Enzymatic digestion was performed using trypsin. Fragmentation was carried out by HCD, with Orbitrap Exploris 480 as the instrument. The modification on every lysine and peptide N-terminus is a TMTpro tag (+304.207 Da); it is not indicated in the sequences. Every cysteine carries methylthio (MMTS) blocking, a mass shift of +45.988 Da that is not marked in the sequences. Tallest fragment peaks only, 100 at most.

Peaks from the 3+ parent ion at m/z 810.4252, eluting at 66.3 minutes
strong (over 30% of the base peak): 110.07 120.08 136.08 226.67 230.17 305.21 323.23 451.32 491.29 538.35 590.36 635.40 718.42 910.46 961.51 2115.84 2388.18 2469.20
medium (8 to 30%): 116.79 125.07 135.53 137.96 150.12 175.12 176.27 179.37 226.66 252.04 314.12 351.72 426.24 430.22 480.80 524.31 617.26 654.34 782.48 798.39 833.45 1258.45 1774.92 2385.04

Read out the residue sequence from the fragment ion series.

Charge 3+ and m/z 810.4252 put the neutral mass of the precursor at 2428.254 Da.

The y series goes from the C-terminus, and its starting value is water plus a proton (19.018):
y1 451.32: +432.30 = K(+304.21)
y2 538.35: +87.03 = S
y3 635.40: +97.05 = P
y4 782.48: +147.08 = F
Whole peptide (MH+) minus the last y ion: 1646.78 = residues left unassigned

b ions: N-terminus first, starting mass one proton (1.007):
b1 491.29: +490.28 = W with the terminal +304.21
b2 590.36: +99.07 = V
b3 718.42: +128.06 = Q
b4 833.45: +115.03 = D
b5 961.51: +128.06 = Q

Across the two ladders, b 961.51 to the complement of y 782.48: 686.28 = residues left unassigned

So far the sequence reads WVQDQ<686.28>FPSK, with masses in place of the unread parts.

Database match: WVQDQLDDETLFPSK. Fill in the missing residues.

686.28 = LDDETL (calculated 686.312)
Total: 2428.277 Da calculated, 2428.254 Da from the precursor.

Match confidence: 99%
Labelled peaks: imm(F) 120.08; whole tag 305.21; y1 451.32; b1 491.29; y2 538.35; b2 590.36; y3 635.40; b3 718.42; y4 782.48; b4 833.45; b5 961.51